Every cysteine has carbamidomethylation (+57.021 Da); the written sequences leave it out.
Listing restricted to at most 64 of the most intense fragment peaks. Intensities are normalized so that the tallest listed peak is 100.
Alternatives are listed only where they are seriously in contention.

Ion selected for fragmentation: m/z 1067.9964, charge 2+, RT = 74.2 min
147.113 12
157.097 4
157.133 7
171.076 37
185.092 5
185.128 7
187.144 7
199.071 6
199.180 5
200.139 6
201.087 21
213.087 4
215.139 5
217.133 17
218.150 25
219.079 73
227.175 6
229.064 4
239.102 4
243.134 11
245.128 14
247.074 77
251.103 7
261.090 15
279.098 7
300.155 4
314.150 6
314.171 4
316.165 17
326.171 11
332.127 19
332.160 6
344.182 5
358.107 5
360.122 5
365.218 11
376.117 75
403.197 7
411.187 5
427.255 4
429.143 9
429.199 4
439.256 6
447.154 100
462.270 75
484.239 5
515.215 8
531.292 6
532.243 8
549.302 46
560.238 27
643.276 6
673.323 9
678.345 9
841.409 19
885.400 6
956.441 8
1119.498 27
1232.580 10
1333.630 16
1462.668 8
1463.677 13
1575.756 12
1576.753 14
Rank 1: DMEAILETIYDYESPFAK
Reliability: confident, 99%
Precursor mass error: -1.6 ppm
Intensity explained: 91%
Backbone bonds with an ion: 16 of 17
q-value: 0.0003
Protein match: Aldehyde-alcohol dehydrogenase (adhE, A0ABR7KBY2)
Precursor neutral mass: 2133.978 Da
Stretches of unproven order: D1-M2
Fragment annotation: 147.113 [y1+] | 157.097 [int(SP-CO)] | 157.133 [int(AI-CO)] | 185.092 [int(SP)] | 185.128 [int(AI)] | 187.144 [int(TI-CO)] | 199.180 [int(IL-CO)] | 200.139 [y2-H2O+] | 201.087 [int(EA)] | 215.139 [int(TI)] | 217.133 [int(PF-CO)] | 218.150 [y2+] | 219.079 [a2+] | 227.175 [int(IL)] | 229.064 [b2-H2O+] | 243.134 [int(LE)] | 245.128 [int(PF)] | 247.074 [b2+] | 251.103 [int(YD-CO)] | 261.090 [int(ME)] | 279.098 [int(YD)] | 314.150 [int(SPF-H2O)] | 314.171 [int(EAI)] | 316.165 [int(PFA)] | 326.171 [int(LET-H2O)] | 332.127 [int(MEA)] | 332.160 [int(SPF)] | 344.182 [int(LET)] | 358.107 [b3-H2O+] | 365.218 [y3+] | 376.117 [b3+] | 403.197 [int(SPFA)] | 427.255 [int(EAIL)] | 429.143 [b4-H2O+] | 447.154 [b4+] | 462.270 [y4+] | 531.292 [y5-H2O+] | 532.243 [a5+] | 549.302 [y5+] | 560.238 [b5+] | 673.323 [b6+] | 678.345 [y6+] | 841.409 [y7+] | 885.400 [b8-H2O+] | 956.441 [y8+] | 1119.498 [y9+] | 1232.580 [y10+] | 1333.630 [y11+] | 1462.668 [y12+] | 1463.677 [y12+ iso1] | 1575.756 [y13+] | 1576.753 [y13+ iso1]

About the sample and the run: Digestion protease: trypsin. Which instrument and fragmentation? Q Exactive and HCD.